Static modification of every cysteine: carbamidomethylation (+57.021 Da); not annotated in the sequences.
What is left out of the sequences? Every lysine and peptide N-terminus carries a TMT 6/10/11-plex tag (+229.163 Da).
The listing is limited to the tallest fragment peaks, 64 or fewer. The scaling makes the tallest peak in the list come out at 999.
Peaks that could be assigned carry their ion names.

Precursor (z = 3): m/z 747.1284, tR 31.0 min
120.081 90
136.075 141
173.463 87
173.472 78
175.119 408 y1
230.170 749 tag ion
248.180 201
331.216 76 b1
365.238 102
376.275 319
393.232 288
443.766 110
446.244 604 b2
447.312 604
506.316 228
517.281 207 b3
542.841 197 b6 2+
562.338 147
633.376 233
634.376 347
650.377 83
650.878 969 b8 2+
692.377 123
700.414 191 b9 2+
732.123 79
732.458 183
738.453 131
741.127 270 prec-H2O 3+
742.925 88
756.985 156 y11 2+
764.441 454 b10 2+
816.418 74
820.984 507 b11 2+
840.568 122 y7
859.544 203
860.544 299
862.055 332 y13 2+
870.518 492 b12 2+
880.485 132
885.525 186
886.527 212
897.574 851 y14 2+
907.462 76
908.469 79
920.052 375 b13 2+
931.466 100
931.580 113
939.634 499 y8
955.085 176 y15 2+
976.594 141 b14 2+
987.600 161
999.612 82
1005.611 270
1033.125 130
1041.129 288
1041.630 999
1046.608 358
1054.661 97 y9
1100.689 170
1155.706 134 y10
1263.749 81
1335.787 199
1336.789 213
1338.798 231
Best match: TDAPIKTDVQLVVLLR 99%
Modifications: only the fixed ones
Chemical formula: C96[13C]8H181N23[15N]2O28
Calculated monoisotopic mass: 2238.3717 Da
Bond coverage: 14 of 15
Source protein: Altered inheritance of mitochondria protein 41 (AIM41, G0S860)
Neutral mass: 2238.363 Da
Order taken from the database: P4-I5

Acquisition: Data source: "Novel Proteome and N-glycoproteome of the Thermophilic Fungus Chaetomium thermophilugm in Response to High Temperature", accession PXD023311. The biological source of the sample is Thermochaetoides thermophila. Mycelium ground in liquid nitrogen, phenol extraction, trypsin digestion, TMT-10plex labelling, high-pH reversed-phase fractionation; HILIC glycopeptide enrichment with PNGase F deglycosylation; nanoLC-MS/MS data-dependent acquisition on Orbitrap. The sample: strain: CGMCC 3.17990; material: mycelium; medium: CCM medium; time: 3 days growth; temperature: 30, 50 and 55 °C mixed in one TMT set; fraction: 17. Digest: trypsin. The instrument in this experiment was Q Exactive Plus; ions were fragmented by HCD.